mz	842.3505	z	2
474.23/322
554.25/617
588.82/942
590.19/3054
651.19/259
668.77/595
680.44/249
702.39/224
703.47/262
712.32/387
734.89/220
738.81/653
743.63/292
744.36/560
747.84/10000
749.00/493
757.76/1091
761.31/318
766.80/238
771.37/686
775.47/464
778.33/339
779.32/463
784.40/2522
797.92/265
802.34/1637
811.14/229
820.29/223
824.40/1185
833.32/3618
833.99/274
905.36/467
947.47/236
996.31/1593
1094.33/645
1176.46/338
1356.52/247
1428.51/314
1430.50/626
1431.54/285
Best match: (tmt)-GTSDK(tmt)C(cam)S(ph)C(cam)C(cam)A - 99%
PTMs: a TMT 6/10/11-plex tag on the N-terminus, a TMT 6/10/11-plex tag on K5, carbamidomethylation on C6, phosphorylation on S7, carbamidomethylation on C8 and carbamidomethylation on C9 | Chemical formula: C56[13C]8H109N16[15N]2O26PS3 | Precursor mass error: -0.3 ppm | Source protein: Metallothionein-1X (MT1X, P80297) | Order not fixed by the main ion series: G1-D4, C6-A10
Matched peaks:
1094.33: y6
590.19: b4
947.47: b5
996.31: y6-H3PO4
1176.46: b7-H3PO4
588.82: b7-H3PO4++
833.32: p-H2O++

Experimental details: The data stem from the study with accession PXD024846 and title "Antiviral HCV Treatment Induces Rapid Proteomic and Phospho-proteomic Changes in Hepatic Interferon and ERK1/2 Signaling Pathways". The sample analysed here came from Homo sapiens. Recorded for this sample: material: liver biopsy; clinical group: chronic hepatitis C virus infection; treatment: before and after direct-acting antiviral therapy mixed in TMT plex. Acquired on Orbitrap Fusion. Expect fragment mass errors of up to 0.5 m/z.